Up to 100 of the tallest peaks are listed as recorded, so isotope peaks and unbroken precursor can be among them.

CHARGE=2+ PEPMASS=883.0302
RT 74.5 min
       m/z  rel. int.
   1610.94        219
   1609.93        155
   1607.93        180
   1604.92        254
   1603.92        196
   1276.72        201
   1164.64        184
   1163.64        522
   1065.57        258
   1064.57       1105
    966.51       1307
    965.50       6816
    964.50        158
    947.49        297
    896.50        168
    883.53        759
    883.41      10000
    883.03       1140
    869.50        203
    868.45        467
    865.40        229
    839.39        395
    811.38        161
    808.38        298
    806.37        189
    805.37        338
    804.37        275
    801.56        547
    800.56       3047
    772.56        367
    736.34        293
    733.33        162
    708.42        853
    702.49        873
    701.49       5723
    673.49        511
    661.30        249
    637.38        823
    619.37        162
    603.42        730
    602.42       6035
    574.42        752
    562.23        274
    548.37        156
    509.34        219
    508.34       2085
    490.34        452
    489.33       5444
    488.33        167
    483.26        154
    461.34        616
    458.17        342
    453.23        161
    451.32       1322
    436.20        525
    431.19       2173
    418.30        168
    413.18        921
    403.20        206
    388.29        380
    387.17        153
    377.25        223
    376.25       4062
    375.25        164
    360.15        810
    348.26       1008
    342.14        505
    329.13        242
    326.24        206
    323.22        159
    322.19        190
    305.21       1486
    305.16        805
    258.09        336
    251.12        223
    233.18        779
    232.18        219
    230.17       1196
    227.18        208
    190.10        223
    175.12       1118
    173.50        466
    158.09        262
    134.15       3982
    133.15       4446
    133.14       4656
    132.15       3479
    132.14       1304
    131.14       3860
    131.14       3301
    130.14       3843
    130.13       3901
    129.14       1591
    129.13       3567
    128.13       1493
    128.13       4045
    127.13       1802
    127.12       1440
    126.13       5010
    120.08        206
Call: [TMTpro]-ALIVVPC[Carbamidomethyl]AEGK[TMTpro]
Probability correct: 99%
Modifications: a TMTpro tag on the N-terminus, carbamidomethylation on C7 and a TMTpro tag on K11
Formula: C67[13C]14H139N15[15N]4O21S
Calculated mass: 1764.0465 Da
Error: -0.4 ppm
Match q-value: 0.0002
Source protein: Splicing regulatory glutamine/lysine-rich protein 1 (Srek1, A6I5E3)
Position in protein: 90-100
Species: Rattus norvegicus
Precursor neutral mass: 1764.046 Da
Annotation: 451.32 (y1), 508.34 (y2), 637.38 (y3), 708.42 (y4), 868.45 (y5), 965.50 (y6), 483.26 (y6++), 1064.57 (y7), 1163.64 (y8), 1276.72 (y9), 376.25 (b1), 489.33 (b2), 602.42 (b3), 701.49 (b4), 800.56 (b5), 619.37 (y3-H2O), 947.49 (y6-H2O), 348.26 (a1), 461.34 (a2), 574.42 (a3), 673.49 (a4), 772.56 (a5), 883.03 (p++), 227.18 (internal-LI), 258.09 (internal-PC[Carbamidomethyl]), 326.24 (internal-LIV), 329.13 (internal-PC[Carbamidomethyl]A), 458.17 (internal-PC[Carbamidomethyl]AE), 305.21 (intact tag), 126.13 (tag reporter), 127.12 (tag reporter), 127.13 (tag reporter), 128.13 (tag reporter), 128.13 (tag reporter), 129.13 (tag reporter), 129.14 (tag reporter), 130.13 (tag reporter), 130.14 (tag reporter), 131.14 (tag reporter), 131.14 (tag reporter), 132.14 (tag reporter), 132.15 (tag reporter), 133.14 (tag reporter), 133.15 (tag reporter), 134.15 (tag reporter), 377.25 (b1 isotope), 490.34 (b2 isotope), 509.34 (y2 isotope), 603.42 (b3 isotope), 702.49 (b4 isotope), 801.56 (b5 isotope), 883.53 (p++ isotope), 966.51 (y6 isotope), 1065.57 (y7 isotope), 1164.64 (y8 isotope)

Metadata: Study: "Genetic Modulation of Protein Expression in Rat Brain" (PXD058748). The sample was taken from Rattus norvegicus. Protease used: trypsin. MS2 spectra: HCD, acquired on Orbitrap Fusion.